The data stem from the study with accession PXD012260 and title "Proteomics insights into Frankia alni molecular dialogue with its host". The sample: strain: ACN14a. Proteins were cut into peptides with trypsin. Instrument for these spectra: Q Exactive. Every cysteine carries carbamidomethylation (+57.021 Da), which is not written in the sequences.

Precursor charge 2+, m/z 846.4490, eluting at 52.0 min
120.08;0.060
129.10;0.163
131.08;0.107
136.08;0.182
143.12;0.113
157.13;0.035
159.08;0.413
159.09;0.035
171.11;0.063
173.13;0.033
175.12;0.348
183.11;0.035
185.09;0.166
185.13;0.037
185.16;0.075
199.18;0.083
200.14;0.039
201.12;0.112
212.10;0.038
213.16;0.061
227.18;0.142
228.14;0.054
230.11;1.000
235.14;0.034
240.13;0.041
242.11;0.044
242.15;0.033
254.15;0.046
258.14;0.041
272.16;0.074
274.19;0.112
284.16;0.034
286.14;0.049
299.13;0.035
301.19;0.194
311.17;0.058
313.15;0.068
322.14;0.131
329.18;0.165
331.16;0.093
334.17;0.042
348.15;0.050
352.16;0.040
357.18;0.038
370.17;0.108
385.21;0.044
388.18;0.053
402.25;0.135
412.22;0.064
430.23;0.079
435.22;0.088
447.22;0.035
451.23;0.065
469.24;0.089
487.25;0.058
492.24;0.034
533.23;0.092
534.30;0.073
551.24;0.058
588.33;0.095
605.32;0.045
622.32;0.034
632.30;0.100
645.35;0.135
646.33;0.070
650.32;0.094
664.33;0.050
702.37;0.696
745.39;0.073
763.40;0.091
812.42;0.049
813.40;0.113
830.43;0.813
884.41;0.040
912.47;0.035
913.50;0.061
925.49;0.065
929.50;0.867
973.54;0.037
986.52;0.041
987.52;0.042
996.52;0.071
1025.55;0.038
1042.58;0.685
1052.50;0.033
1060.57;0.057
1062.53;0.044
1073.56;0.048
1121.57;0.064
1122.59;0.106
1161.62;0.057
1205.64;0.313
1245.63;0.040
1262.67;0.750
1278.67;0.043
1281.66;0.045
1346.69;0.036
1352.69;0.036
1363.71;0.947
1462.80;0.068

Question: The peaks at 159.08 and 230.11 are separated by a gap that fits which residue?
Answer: gap=71.03; residue=alanine (A); residue mass=71.04

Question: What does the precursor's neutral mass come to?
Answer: Neutral mass = 2 × (m/z − 1.00728) = 1690.883 Da.

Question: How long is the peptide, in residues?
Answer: Number of residues: 16.

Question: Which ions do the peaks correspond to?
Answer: y1 175.12 | y2 274.19 | y3 402.25 | y4 588.33 | y5 645.35 | y6 702.37 | y7 830.43 | y8 929.50 | y9 1042.58 | y10 1205.64 | y11 1262.67 | y12 1363.71 | b2 159.08 | b3 230.11 | b4 329.18 | b5 430.23 | b6 487.25 | b7 650.32 | b8 763.40 | y7-NH3 813.40 | y8-NH3 912.47 | y9-NH3 1025.55 | y11-NH3 1245.63 | y12-NH3 1346.69 | b3-H2O 212.10 | b4-H2O 311.17 | b5-H2O 412.22 | b6-H2O 469.24 | b7-H2O 632.30 | b8-H2O 745.39 | a2 131.08 | a4 301.19 | a7 622.32 | int(AV-CO) 143.12 | int(AV) 171.11 | int(VT-CO) 173.13 | int(VT-H2O) 183.11 | int(LV-CO) 185.16 | int(VT) 201.12 | int(LV) 213.16 | int(VQ) 228.14 | int(VTG-H2O) 240.13 | int(AAV) 242.15 | int(AVT-H2O) 254.15 | int(VTG) 258.14 | int(AVT) 272.16 | int(TGY) 322.14 | int(GYL) 334.17 | int(TGYL) 435.22 | immonium Y 136.08 | immonium W 159.09

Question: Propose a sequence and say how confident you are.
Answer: SAAVTGYLVQGGWQVR
Chance of being right: 99%
Likely also present: AKSESFAYPAINVTSSQTLNAALR (3+), giving b2 200.14 | b8 884.41 | y9 973.54 | b10 1052.50 | y10 1060.57 | y11 1161.62